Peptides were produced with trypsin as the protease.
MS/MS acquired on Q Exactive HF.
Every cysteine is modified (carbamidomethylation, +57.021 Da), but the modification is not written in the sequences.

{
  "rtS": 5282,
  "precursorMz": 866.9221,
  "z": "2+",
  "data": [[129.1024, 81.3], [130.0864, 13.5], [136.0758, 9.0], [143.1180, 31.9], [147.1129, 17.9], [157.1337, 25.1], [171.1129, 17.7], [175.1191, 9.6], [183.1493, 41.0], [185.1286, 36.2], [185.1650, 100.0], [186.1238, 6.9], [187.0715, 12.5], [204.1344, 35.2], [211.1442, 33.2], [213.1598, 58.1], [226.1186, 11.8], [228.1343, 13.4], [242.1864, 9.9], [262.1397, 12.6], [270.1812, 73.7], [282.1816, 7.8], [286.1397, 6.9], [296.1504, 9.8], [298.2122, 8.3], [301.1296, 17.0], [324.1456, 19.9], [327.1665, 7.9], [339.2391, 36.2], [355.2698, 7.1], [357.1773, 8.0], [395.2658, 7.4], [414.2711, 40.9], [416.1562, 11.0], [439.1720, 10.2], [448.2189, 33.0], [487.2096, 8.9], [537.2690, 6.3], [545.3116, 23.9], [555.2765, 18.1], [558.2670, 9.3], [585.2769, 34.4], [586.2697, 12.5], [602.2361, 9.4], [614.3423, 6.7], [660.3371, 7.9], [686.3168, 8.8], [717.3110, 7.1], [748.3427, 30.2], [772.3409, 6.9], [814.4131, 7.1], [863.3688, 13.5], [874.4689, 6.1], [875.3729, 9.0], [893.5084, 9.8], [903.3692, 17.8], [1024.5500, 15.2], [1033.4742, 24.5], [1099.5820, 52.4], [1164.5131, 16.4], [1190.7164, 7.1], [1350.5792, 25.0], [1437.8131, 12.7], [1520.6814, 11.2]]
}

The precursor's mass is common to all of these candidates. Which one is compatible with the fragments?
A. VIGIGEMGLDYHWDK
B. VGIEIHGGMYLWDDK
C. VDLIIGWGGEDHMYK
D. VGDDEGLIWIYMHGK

A, which is VIGIGEMGLDYHWDK. b and y ions matched to peaks: 12 for A, 3 for B, 1 for C and 2 for D.

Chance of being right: 0.99
Labelled peaks: 129.1024 = y_1-H2O, 130.0864 = y_1-NH3, 136.0758 = imm Y, 147.1129 = y_1, 185.1650 = a_2, 213.1598 = b_2, 228.1343 = int(GIG), 242.1864 = a_3, 262.1397 = y_2, 270.1812 = b_3, 286.1397 = int(GLD), 357.1773 = int(GIGE), 416.1562 = int(DYH), 439.1720 = int(HWD), 448.2189 = y_3, 487.2096 = int(YHW), 585.2769 = y_4, 602.2361 = int(DYHW), 748.3427 = y_5, 863.3688 = y_6, 1033.4742 = y_8, 1164.5131 = y_9, 1350.5792 = y_11, 1520.6814 = y_13